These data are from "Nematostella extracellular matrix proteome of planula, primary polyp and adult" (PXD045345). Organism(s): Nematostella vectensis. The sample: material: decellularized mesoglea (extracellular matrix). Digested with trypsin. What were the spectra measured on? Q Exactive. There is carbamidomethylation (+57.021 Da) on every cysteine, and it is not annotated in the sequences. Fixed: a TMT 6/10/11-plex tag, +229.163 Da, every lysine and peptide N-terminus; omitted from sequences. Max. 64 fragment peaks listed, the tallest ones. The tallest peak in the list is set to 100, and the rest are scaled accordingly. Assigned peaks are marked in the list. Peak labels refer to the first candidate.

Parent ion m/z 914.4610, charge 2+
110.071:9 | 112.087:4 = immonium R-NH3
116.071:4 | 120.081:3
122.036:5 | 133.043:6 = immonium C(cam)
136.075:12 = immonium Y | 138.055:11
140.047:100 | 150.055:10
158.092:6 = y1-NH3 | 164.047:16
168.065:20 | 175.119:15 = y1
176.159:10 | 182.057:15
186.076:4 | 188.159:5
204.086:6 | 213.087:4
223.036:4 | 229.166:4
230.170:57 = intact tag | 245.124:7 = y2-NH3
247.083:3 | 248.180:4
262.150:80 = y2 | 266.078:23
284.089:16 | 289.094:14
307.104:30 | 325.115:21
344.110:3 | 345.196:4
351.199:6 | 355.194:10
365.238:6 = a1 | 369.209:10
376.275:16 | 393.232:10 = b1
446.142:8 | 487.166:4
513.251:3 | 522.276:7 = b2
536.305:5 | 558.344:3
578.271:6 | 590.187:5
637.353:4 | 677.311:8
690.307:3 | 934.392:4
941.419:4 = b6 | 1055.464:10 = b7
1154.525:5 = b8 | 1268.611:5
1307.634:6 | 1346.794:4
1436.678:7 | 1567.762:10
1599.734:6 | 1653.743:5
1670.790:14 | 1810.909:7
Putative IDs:
* YQ[+0.9840]CTASNVIALDSR (0.95)
Molecular formula: C74[13C]4H127N20[15N]O27S
Error: +2.1 ppm
Explained intensity: 31%
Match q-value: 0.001
Residues whose order the peaks leave open: C3-S6, I9-D12